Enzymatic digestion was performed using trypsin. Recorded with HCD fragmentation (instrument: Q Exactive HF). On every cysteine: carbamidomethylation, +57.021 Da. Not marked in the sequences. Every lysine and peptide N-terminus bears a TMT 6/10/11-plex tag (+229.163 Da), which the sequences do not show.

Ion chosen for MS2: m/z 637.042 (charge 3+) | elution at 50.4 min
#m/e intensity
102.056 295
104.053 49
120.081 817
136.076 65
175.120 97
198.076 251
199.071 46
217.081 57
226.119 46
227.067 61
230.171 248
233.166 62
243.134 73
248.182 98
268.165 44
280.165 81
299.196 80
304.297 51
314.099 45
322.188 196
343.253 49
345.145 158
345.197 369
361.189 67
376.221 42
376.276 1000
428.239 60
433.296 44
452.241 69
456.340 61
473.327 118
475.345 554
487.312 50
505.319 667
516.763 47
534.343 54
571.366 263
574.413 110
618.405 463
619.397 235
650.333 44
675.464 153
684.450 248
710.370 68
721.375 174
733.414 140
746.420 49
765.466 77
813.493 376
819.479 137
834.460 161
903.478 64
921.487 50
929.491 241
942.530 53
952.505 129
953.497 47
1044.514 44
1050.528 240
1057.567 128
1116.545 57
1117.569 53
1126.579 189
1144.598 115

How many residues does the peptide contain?
Peptide length = 13 residues.

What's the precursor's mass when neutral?
By the relation M = (m/z − 1.00728) × 3, M is 1908.104 Da.

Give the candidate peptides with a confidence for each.
YQEALSELATVVK
ID confidence: 99%

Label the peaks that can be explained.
{"imm E": 102.06, "imm Y": 136.08, "intact tag": 230.17, "y1": 376.28, "y2": 475.35, "y3": 574.41, "b3": 650.33, "y4": 675.46, "b4": 721.38, "b5": 834.46, "b6-H2O": 903.48, "b6": 921.49, "b7": 1050.53}

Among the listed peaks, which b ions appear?
b3, b4, b5, b6 and b7.

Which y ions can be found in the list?
y1, y2, y3 and y4.

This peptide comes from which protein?
Protein C1orf43 homolog (Q5XII8), residues 161 to 173; it is shared, with other genes numbering 1.